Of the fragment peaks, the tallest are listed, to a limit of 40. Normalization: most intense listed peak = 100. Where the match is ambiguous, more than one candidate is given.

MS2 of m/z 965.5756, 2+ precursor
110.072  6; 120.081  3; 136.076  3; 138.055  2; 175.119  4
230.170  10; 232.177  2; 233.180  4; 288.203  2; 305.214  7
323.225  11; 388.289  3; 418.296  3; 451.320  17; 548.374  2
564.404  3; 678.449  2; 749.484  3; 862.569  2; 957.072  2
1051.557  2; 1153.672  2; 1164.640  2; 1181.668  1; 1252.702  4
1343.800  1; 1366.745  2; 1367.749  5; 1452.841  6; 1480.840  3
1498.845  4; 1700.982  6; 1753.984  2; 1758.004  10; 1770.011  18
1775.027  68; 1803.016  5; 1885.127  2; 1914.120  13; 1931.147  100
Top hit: [TMTpro]-REFMTVLANIK[TMTpro]
Match confidence: very likely, 90%
Modified residues: a TMTpro tag on the N-terminus and a TMTpro tag on K11 | Calculated monoisotopic mass: 1929.1367 Da | Error: -0.0 ppm | Bond coverage: 5 of 10 | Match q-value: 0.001 | Protein match: Laminin subunit alpha-2 (LAMA2, A0A9F5ICV6) | Residues: 131-141 | Taxon: Python bivittatus | Neutral mass: 1929.137 Da | Order taken from the database: R1-V6
Peak labels:
110.072  6 ?; 120.081  3 F immonium; 136.076  3 ?; 138.055  2 ?; 175.119  4 ?
230.170  10 ?; 232.177  2 ?; 233.180  4 ?; 288.203  2 ?; 305.214  7 whole tag
323.225  11 ?; 388.289  3 ?; 418.296  3 ?; 451.320  17 y1; 548.374  2 ?
564.404  3 y2; 678.449  2 y3; 749.484  3 y4; 862.569  2 y5; 957.072  2 ?
1051.557  2 b6-NH3; 1153.672  2 a7; 1164.640  2 b7-NH3; 1181.668  1 b7; 1252.702  4 b8
1343.800  1 ?; 1366.745  2 b9; 1367.749  5 ?; 1452.841  6 ?; 1480.840  3 ?
1498.845  4 ?; 1700.982  6 ?; 1753.984  2 ?; 1758.004  10 ?; 1770.011  18 ?
1775.027  68 ?; 1803.016  5 ?; 1885.127  2 ?; 1914.120  13 ?; 1931.147  100 ?

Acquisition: Sample source (organism): Python bivittatus. Experimental condition: material: heart ventricle tissue; mixed: pooled feeding timepoints (TMT multiplex). Enzyme used for proteolysis: trypsin. The experiment used Q Exactive HF-X as its mass spectrometer. Charge deconvolution was applied to those fragments whose charge was readable.